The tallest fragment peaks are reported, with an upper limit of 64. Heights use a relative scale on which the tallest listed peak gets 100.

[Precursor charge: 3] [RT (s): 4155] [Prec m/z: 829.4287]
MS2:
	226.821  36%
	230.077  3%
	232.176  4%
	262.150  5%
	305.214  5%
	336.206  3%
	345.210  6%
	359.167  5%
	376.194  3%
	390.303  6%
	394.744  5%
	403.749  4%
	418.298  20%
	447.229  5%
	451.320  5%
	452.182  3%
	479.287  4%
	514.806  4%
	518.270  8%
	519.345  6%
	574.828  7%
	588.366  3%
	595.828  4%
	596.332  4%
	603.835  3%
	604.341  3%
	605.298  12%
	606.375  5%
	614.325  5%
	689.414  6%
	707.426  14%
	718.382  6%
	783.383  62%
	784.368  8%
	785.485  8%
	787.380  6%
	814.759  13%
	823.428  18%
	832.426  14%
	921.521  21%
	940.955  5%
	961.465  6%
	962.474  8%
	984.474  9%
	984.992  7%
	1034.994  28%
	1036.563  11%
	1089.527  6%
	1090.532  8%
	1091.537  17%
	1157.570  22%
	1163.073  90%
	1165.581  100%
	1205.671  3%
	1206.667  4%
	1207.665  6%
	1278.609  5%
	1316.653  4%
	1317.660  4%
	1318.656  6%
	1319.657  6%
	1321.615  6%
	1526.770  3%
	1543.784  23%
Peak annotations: 262.150: y2; 305.214: cleaved tag; 359.167: y3-NH3; 376.194: y3; 390.303: a1; 418.298: b1; 447.229: y4; 518.270: y5; 519.345: b2; 588.366: b3-H2O; 605.298: y6; 606.375: b3; 689.414: b4-H2O; 707.426: b4; 718.382: y7; 823.428: precursor-H2O+++; 832.426: y8; 940.955: y18++; 961.465: y9; 984.474: y19++; 1034.994: y20++; 1089.527: y10; 1090.532: y10 13C; 1316.653: y13; 1317.660: y13 13C; 1543.784: y15
Peptide matches:
1. [+304.2071]-LTSTVDNLGVAQENLSAANSR plus a sodium ion in place of a proton (+21.982 Da), site not determined, probable
Observed mass: 2485.264 Da

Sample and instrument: Peptides were generated by digestion with trypsin. Note that the instrument was Orbitrap Fusion Lumos.